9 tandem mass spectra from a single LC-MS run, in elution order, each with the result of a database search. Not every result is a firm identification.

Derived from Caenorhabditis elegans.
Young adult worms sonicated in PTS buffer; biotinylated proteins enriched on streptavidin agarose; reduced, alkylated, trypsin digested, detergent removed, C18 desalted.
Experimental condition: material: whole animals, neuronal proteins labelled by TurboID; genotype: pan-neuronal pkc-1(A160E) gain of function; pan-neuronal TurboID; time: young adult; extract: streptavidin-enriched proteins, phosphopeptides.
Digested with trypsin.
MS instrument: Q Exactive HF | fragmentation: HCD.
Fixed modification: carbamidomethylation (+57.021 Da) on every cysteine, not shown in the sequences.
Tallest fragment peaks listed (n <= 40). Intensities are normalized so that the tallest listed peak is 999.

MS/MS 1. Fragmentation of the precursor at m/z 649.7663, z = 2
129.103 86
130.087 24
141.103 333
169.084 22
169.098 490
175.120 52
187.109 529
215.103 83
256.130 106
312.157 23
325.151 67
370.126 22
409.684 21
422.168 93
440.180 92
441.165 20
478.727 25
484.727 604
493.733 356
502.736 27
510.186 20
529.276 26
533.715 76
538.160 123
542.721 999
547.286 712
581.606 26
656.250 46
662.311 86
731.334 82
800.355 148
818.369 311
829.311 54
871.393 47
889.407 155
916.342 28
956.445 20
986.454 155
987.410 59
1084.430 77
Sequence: DVPASS[+79.9663]DPTSSR (confidence 0.98)
Peak assignments:
141.103,int. PA-CO
169.098,int. PA
175.120,y1
187.109,a2
215.103,b2
256.130,int. PAS
312.157,b3
409.684,y8-H3PO4 2+
493.733,y10-H3PO4 2+
529.276,y5-H2O
533.715,y10-H2O 2+
538.160,int. PASS[+79.9663]D
542.721,y10 2+
547.286,y5
662.311,y6
731.334,y7-H3PO4
818.369,y8-H3PO4
829.311,y7
889.407,y9-H3PO4
916.342,y8
986.454,y10-H3PO4
1084.430,y10

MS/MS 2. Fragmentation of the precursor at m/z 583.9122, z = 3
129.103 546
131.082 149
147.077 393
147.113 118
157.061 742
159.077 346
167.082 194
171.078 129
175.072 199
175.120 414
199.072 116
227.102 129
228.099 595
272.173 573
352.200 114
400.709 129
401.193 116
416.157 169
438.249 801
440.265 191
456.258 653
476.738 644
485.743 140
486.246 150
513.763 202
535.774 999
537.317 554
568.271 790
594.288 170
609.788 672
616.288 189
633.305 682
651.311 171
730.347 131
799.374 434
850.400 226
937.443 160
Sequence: SSASTT[+79.9663]PTSPHCPSPR (confidence 0.95)
Peak assignments:
131.082,int. SA-CO
147.077,a2
157.061,b2-H2O
159.077,int. SA
175.072,b2
175.120,y1
228.099,b3-H2O
272.173,y2
438.249,y4-H2O
456.258,y4
568.271,y10 2+
609.788,y11-H3PO4 2+
616.288,y5
850.400,y7
937.443,y8

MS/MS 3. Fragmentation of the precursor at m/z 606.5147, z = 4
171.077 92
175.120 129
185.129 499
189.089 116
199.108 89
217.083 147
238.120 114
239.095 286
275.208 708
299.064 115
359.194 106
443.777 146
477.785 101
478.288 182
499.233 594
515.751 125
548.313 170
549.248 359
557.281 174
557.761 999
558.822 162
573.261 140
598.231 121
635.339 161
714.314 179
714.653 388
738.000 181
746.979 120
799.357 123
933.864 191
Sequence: LAGGDIRPDS[+79.9663]DTDEEHSSADKK (confidence 0.70); or LAGGDIRPDSDT[+79.9663]DEEHSSADKK (confidence 0.15)
Localization is not certain.
Peak assignments (best match):
185.129,b2
275.208,y2
515.751,y9 2+
548.313,y5
573.261,y10 2+
635.339,y6
746.979,y20 3+

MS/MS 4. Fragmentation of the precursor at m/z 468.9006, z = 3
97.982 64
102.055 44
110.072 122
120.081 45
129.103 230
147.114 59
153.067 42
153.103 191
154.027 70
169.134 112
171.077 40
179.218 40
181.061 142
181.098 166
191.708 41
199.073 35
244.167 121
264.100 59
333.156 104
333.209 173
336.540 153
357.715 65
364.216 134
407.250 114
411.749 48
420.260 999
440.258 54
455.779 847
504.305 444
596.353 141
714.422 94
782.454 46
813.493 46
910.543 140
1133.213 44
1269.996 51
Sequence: ES[+79.9663]TPPVGRPLGSK (confidence 0.50); or EST[+79.9663]PPVGRPLGSK (confidence 0.50)
Localization is not certain.
Peak assignments (best match):
102.055,a1
129.103,y1-H2O
147.114,y1
199.073,b2-H3PO4
336.540,y10 3+
357.715,y7 2+
407.250,y8 2+
455.779,y9 2+
504.305,y10 2+
714.422,y7
813.493,y8
910.543,y9

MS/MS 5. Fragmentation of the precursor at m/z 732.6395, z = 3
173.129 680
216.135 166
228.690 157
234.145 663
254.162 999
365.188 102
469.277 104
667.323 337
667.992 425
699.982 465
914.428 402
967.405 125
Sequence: RPTVDTEDQRS[+79.9663]EVS[+79.9663]AMSK (confidence 0.45); or none of these (confidence 0.55)
Peak assignments:
216.135,y2-H2O
234.145,y2
254.162,b2
365.188,y3
699.982,p-H3PO4 3+
914.428,b8

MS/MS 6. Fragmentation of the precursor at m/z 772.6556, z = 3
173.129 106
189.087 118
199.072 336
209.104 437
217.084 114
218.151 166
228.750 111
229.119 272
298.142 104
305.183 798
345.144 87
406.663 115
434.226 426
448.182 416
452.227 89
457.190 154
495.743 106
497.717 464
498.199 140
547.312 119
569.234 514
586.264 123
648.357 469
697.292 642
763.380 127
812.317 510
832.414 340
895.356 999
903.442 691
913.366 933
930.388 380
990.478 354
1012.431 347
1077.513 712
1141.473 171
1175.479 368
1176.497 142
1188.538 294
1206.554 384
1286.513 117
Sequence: AHSSDAQDTVESSAS[+79.9663]DTLESAK (confidence 0.98)
Peak assignments:
189.087,int. DT-CO
199.072,int. DT-H2O
209.104,b2
217.084,int. DT
218.151,y2
229.119,int. VE
305.183,y3
345.144,int. QDT
406.663,b8 2+
434.226,y4
448.182,b9-H2O 2+
452.227,y9-H3PO4 2+
457.190,b9 2+
495.743,y10-H3PO4 2+
497.717,b10-H2O 2+
498.199,b5
547.312,y5
569.234,b6
648.357,y6
697.292,b7
763.380,y7
812.317,b8
832.414,y8-H3PO4
895.356,b9-H2O
903.442,y9-H3PO4
913.366,b9
930.388,y8
990.478,y10-H3PO4
1012.431,b10
1077.513,y11-H3PO4
1141.473,b11
1175.479,y11
1206.554,y12-H3PO4
1286.513,y12-H2O

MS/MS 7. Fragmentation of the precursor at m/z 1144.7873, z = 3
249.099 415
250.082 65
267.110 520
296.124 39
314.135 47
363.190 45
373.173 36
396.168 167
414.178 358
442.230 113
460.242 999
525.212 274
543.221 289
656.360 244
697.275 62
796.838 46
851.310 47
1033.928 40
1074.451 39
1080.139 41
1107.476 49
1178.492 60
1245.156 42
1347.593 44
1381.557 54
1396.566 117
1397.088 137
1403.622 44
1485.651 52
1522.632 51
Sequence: EHFEPEDDQEHVVESQEYS[+79.9663]ASGS[+79.9663]PVPSEK (confidence 0.35); or EHFEPEDDQEHVVESQEYSAS[+79.9663]GS[+79.9663]PVPSEK (confidence 0.30); or EHFEPEDDQEHVVESQEYS[+79.9663]AS[+79.9663]GSPVPSEK (confidence 0.10); or EHFEPEDDQEHVVES[+79.9663]QEYSASGS[+79.9663]PVPSEK (confidence 0.05); or none of these (confidence 0.20)
Localization is not certain.
Peak assignments (best match):
249.099,b2-H2O
267.110,b2
296.124,int. PSE-H2O
314.135,int. PSE
363.190,y3
396.168,b3-H2O
414.178,b3
442.230,y4-H2O
460.242,y4
525.212,b4-H2O
543.221,b4
656.360,y6
697.275,b11 2+
1107.476,y11-H3PO4

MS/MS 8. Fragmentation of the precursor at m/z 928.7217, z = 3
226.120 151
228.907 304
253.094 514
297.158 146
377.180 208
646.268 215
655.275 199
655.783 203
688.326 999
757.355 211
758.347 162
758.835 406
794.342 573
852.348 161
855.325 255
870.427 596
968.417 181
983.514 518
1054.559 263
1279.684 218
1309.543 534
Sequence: DHDQERQETST[+79.9663]PQAILS[+79.9663]PVDSDR (confidence 0.55); or DHDQERQET[+79.9663]STPQAILS[+79.9663]PVDSDR (confidence 0.20); or DHDQERQETS[+79.9663]TPQAILS[+79.9663]PVDSDR (confidence 0.15)
Localization is not certain.
Peak assignments (best match):
226.120,int. PQ
253.094,b2
297.158,int. PQA
377.180,y3
655.275,b11-H3PO4 2+
655.783,b11-H3PO4 2+ M+1
688.326,y6
757.355,y7-H3PO4
852.348,b14 2+
855.325,y7
870.427,y8-H3PO4
968.417,y8
983.514,y9-H3PO4
1054.559,y10-H3PO4
1279.684,y12-H3PO4
1309.543,b11-H3PO4

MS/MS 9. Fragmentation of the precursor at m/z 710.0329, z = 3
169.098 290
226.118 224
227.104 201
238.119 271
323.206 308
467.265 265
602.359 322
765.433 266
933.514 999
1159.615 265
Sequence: LPS[+79.9663]PAPPKTPEPAYTVLNR (confidence 0.40); or LPSPAPPKT[+79.9663]PEPAYTVLNR (confidence 0.20); or none of these (confidence 0.40)
Localization is not certain.
Peak assignments (best match):
169.098,int. PA
227.104,int. PE
323.206,int. PPK
467.265,y8 2+
602.359,y5
765.433,y6
933.514,y8
1159.615,y10